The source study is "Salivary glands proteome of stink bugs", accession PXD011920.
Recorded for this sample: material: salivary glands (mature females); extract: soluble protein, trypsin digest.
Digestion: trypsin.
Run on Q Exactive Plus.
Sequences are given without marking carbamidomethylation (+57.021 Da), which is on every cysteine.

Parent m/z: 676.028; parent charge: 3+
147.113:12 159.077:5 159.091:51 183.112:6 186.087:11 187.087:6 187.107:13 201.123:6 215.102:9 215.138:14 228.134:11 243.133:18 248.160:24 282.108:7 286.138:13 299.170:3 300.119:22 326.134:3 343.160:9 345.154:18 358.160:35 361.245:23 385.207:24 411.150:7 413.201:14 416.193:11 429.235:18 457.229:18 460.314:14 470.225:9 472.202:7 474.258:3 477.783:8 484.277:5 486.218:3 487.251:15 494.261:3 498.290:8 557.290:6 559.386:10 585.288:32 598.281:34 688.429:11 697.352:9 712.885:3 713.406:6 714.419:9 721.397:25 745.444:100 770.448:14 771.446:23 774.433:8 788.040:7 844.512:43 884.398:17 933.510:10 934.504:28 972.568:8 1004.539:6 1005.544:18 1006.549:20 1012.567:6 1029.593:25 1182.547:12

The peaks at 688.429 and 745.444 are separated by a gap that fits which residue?
For a gap of 57.015, the match is glycine (G), with residue mass 57.021.

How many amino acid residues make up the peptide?
The peptide has 19 residues.

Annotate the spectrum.
147.113 y1 +K
248.160 y2 +T
361.245 y3 +I
460.314 y4 +V
559.386 y5 +V
688.429 y6 +E
745.444 y7 +G
844.512 y8 +V
972.568 y9 +Q
1029.593 y10 +G
721.397 y14 2+
243.133 b2 +LE
358.160 b3 +D
457.229 b4 +V
585.288 b5 +Q
884.398 b8 +PSD
477.783 y9-H2O 2+
1012.567 y10-NH3
712.885 y14-NH3 2+
215.138 a2
429.235 a4
557.290 a5
186.087 internal-GQ
187.107 internal-DV-CO
215.102 internal-DV
228.134 internal-VQ
282.108 internal-PSD-H2O
286.138 internal-DLG
299.170 internal-LGQ
300.119 internal-PSD
343.160 internal-DVQ
385.207 internal-VGEV
413.201 internal-PSDL
470.225 internal-PSDLG
472.202 internal-EDVQ
598.281 internal-PSDLGQ

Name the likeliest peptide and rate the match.
LEDVQPSDLGQVGEVVITK
Probability: 0.99
Alternatives: none

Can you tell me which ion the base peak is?
The ion y7 gives the peak at m/z 745.444; it corresponds to the last 7 residues (GEVVITK), charge 1+.

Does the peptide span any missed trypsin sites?
It has none.

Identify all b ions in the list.
b2, b3, b4, b5 and b8.

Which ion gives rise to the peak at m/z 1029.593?
The m/z 1029.593 peak is y10, meaning the last 10 residues (GQVGEVVITK), charge 1+.